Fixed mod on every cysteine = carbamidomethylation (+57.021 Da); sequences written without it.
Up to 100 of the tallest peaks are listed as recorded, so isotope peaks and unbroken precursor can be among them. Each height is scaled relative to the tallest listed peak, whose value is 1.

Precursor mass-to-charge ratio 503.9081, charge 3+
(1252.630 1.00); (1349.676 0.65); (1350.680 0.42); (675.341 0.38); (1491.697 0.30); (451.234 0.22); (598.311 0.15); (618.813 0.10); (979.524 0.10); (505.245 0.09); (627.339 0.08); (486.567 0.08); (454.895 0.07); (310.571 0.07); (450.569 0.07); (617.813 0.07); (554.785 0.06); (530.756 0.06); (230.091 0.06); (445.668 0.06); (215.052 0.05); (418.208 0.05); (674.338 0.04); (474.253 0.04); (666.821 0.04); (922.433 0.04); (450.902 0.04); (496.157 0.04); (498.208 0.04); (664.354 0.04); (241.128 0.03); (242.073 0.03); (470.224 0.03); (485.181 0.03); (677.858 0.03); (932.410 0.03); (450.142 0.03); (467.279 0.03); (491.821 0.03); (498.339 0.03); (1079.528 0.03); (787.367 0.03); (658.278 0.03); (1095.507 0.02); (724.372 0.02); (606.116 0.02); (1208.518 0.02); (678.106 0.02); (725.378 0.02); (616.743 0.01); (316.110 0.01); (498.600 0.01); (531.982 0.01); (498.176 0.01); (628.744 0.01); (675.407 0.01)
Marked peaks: 230.091: a2 | 470.224: int(PGSEV) | 554.785: y8(2+) | 598.311: y9(2+) | 617.813: y10-H2O(2+) | 666.821: y11-NH3(2+) | 675.341: y11(2+) | 724.372: y5 | 725.378: y5 M+1 | 979.524: y7 | 1252.630: y10 | 1349.676: y11 | 1350.680: y11 M+1
Top hit: CPGSEVREEYKR, firm
Mods: only the fixed ones; Formula: C62H100N20O22S; Intensity explained: 59%; Cleavages seen: 6 of 11; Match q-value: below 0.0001; Protein: Ketol-acid reductoisomerase (NADP(+)) (ilvC, A5FFY3); Neutral mass: 1508.702 Da; Stretches of unproven order: V6-R7, E8-R12

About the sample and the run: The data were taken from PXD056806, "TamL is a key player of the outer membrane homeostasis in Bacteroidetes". The biological source of the sample is Flavobacterium johnsoniae. Digestion of the proteins employed trypsin. Instrument | timsTOF Pro.